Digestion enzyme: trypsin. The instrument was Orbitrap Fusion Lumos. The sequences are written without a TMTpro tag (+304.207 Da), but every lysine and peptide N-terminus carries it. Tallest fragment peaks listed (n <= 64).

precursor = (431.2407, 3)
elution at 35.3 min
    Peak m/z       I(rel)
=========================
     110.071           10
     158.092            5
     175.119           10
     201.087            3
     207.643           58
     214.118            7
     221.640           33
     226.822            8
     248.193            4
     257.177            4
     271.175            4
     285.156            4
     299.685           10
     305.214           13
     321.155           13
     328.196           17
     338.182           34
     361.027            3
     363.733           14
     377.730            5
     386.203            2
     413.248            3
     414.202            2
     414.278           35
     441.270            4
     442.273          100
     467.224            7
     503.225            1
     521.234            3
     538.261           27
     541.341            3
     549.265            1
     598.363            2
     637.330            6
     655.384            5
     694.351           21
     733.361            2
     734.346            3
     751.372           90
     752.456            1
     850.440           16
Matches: {"HVGGVAEYR": "very strong, 99%"}
Modified residues: only the fixed ones; Formula: C51[13C]7H91N15[15N]2O16; Calculated mass: 1290.7005 Da; Intensity explained: 83%; Observed mass: 1290.700 Da; Residues whose order the peaks leave open: none
Peak identities: b1+ = 442.273, y7+ = 751.372, a1+ = 414.278, y2+ = 338.182, b1++ = 221.640, y4+ = 538.261, y6+ = 694.351, b4++ = 328.196, y8+ = 850.440, y2-NH3+ = 321.155, intact tag = 305.214, b3++ = 299.685, y1+ = 175.119, Imm-H = 110.071, int VGG = 214.118, y3+ = 467.224, y5+ = 637.330, y1-NH3+ = 158.092, b4+ = 655.384, b5++ = 377.730, b2++ = 271.175, int GGVA = 285.156, y4-NH3+ = 521.234, b6++ = 413.248, y7-NH3+ = 734.346, int AE = 201.087, b2+ = 541.341, y7-H2O+ = 733.361, b3+ = 598.363